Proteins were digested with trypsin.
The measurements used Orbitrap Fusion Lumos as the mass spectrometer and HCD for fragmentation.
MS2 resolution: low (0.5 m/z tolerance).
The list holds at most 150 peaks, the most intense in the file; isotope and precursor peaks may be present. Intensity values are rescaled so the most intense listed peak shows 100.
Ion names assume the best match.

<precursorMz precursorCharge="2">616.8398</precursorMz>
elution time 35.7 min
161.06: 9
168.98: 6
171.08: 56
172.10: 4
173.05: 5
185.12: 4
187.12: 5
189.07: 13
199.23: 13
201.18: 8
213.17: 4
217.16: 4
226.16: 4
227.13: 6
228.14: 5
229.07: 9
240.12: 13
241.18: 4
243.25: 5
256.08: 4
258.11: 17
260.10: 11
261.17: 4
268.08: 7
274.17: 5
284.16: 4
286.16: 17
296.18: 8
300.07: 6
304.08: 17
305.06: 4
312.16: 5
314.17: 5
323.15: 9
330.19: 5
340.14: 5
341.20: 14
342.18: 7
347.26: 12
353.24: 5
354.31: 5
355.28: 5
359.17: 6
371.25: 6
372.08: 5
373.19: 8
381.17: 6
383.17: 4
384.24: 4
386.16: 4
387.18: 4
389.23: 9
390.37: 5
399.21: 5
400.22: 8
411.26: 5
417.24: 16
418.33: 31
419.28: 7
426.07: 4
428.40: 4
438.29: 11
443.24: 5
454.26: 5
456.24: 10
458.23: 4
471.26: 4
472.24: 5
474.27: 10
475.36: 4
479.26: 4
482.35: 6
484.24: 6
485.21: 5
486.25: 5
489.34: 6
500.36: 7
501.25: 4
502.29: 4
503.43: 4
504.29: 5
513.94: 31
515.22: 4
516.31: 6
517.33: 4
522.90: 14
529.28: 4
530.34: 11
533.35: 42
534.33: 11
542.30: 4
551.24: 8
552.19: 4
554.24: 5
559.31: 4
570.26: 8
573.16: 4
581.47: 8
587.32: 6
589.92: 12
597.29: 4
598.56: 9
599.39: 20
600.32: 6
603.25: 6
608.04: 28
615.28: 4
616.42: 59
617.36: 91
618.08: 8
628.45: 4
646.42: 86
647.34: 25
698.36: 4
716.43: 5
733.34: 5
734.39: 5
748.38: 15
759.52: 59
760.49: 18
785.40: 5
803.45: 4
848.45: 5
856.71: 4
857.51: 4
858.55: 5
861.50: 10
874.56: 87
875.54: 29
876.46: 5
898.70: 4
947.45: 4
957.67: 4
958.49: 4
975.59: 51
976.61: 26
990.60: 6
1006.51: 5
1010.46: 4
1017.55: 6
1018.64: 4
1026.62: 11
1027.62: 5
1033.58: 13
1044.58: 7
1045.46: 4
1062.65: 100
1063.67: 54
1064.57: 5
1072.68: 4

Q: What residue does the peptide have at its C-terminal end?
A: Lysine, K.

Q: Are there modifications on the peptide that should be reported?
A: None to report.

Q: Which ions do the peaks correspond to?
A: 171.08 b2 | 240.12 b3-H2O | 243.25 y2-NH3 | 258.11 b3 | 260.10 y2 | 341.20 b4-H2O | 347.26 y3 | 359.17 b4 | 418.33 y4 | 419.28 y4 iso1 | 456.24 b5-H2O | 474.27 b5 | 475.36 b5 iso1 | 516.31 y5-NH3 | 533.35 y5 | 534.33 y5 iso1 | 587.32 b6 | 608.04 p-H2O++ | 628.45 y6-H2O | 646.42 y6 | 647.34 y6 iso1 | 759.52 y7 | 760.49 y7 iso1 | 857.51 y8-NH3 | 874.56 y8 | 875.54 y8 iso1 | 975.59 y9 | 976.61 y9 iso1 | 1044.58 y10-H2O | 1045.46 y10-H2O iso1 | 1062.65 y10 | 1063.67 y10 iso1

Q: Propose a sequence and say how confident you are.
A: GLSTDIIDASLK
Confidence: high
Other possibilities: none close

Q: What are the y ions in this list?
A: y2, y3, y4, y5, y6, y7, y8, y9 and y10.